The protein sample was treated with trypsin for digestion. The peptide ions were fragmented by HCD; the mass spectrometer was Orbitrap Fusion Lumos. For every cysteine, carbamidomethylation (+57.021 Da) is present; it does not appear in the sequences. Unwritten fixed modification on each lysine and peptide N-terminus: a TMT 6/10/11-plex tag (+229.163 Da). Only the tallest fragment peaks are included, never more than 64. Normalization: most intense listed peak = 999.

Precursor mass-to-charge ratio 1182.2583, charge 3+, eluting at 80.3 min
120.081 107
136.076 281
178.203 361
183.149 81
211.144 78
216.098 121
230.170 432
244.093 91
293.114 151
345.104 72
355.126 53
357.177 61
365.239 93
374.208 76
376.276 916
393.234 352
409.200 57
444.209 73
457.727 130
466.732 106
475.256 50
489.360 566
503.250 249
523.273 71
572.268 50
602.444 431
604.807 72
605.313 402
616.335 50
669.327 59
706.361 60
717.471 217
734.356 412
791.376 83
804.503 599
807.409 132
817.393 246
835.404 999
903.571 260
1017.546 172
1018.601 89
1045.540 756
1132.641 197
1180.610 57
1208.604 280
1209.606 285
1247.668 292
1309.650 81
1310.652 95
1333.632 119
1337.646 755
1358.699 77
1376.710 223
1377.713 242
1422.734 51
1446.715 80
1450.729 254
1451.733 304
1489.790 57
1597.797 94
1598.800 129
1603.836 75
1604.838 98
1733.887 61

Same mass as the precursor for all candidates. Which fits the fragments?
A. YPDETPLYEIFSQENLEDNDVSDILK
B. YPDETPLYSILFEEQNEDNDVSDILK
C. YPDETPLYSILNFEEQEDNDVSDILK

A - YPDETPLYEIFSQENLEDNDVSDILK.

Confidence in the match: confident
Assignments:
835.404  b5
376.276  y1
1045.540  b7
1337.646  b9
804.503  y5
489.360  y2
230.170  tag ion
602.444  y3
734.356  b4
605.313  b3
393.234  b1
1451.733  b10 iso1
1247.668  y9
1209.606  b8 iso1
136.076  Imm-Y
1208.604  b8
903.571  y6
1450.729  b10
503.250  int. PLYE
817.393  b5-H2O
1377.713  y10 iso1
1376.710  y10
717.471  y4
1132.641  y8
1017.546  a7
293.114  int. YE
807.409  a5
1598.800  b11 iso1
216.098  int. SQ
120.081  Imm-F
1604.838  y12 iso1
1310.652  a9 iso1
1597.797  b11
365.239  a1
244.093  int. EN
1018.601  y7
183.149  int. PL-CO
1309.650  a9
211.144  int. PL
1358.699  y10-H2O
374.208  int. PLY
1603.836  y12
345.104  int. DND
357.177  int. ENL
706.361  a4
1180.610  a8
1489.790  y11
1422.734  a10
475.256  int. TPLY
616.335  int. PLYEI